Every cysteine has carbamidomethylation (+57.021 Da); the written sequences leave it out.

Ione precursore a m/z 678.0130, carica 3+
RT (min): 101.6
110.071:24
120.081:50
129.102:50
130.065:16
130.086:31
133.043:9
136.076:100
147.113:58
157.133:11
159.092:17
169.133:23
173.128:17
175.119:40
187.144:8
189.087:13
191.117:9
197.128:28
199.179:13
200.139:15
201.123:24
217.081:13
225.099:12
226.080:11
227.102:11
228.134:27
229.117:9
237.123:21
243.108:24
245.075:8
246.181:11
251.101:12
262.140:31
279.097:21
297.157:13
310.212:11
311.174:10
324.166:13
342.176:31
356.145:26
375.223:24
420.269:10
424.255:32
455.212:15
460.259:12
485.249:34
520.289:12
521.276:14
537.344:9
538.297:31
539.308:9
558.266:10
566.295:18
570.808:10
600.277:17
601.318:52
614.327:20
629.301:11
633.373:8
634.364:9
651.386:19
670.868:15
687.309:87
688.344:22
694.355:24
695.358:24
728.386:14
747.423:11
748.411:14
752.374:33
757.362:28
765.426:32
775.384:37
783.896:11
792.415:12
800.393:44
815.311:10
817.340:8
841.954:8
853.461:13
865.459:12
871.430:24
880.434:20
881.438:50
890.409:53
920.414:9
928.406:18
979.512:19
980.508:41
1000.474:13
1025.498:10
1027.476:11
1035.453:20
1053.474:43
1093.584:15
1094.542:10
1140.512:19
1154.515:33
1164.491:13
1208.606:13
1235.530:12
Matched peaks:
147.113: y1 +K
246.181: y2 +V
375.223: y3 +E
601.318: y5 +PE
688.344: y6 +S
775.384: y7 +S
890.409: y8 +D
1053.474: y9 +Y
1154.515: y10 +T
243.108: b2 +QN
342.176: b3 +V
538.297: b5 +PV
651.386: b6 +I
765.426: b7 +N
129.102: y1-H2O
130.086: y1-NH3
1035.453: y9-H2O
225.099: b2-H2O
226.080: b2-NH3
324.166: b3-H2O
520.289: b5-H2O
521.276: b5-NH3
633.373: b6-H2O
310.212: internal PVI
356.145: internal PEE
424.255: internal PVIN
455.212: internal PEEV
136.076: Y immonium
Rank 1: QNVPVINITYDSSPEEVK
Probability correct: 0.99
Runners-up: none in contention
Mods: none
Elemental formula: C89H142N22O32
Theoretical neutral mass: 2031.0161 Da
Mass error: +0.6 ppm
Bonds covered: 14 of 17
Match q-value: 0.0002
Organism: Mus musculus
Order not fixed by the main ion series: Q1-N2, P4-V5, P14-E15
Likely also present: AFTHTAQYDEAISDYFR [z=3] - y1 175.119, y3 485.249, b5 558.266, y4 600.277, b6 629.301, y5 687.309, b7 757.362, y6 800.393, y7 871.430, y8 1000.474, b10 1164.491, b11 1235.530

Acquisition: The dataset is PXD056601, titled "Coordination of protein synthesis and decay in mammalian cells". The sample originates from Mus musculus. Proteolytic enzyme: trypsin. Precursors were fragmented using HCD; instrument: Orbitrap Exploris 480.